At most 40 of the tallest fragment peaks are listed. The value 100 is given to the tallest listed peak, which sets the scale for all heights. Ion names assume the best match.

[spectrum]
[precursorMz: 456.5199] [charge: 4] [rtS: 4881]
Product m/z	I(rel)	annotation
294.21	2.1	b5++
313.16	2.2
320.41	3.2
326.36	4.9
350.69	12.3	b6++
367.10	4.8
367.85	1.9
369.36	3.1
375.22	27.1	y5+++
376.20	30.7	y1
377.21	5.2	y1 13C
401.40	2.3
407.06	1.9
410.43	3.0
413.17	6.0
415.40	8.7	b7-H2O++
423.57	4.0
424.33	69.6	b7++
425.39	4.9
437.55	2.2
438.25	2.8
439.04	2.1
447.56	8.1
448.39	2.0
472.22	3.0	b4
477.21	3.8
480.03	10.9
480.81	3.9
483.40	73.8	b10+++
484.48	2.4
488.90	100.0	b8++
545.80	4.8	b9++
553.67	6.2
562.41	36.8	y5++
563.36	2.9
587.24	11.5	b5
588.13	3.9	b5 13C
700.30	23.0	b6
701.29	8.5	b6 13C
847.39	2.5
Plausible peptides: {"RAPFDLFENK[TMT6plex]K[TMT6plex]": "99%"}
Modified residues: a TMT 6/10/11-plex tag on K10 and a TMT 6/10/11-plex tag on K11 | Theoretical neutral mass: 1822.0507 Da | Share of listed intensity explained: 82% | Backbone bonds with an ion: 7 of 10 | Precursor neutral mass: 1822.050 Da | Residues the ladder does not order: R1-F4

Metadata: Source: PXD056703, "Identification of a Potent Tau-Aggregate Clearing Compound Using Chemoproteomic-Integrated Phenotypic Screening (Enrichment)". The biological source of the sample is Homo sapiens. Recorded for this sample: strain: SH-SY5Y; material: cell lysate; extract: streptavidin enrichment of probe-labelled proteins. Enzyme: trypsin. The fragmentation method was CID, and the measurements were made on Orbitrap Fusion Lumos. Fragment masses are of low resolution, good to about 0.5 m/z.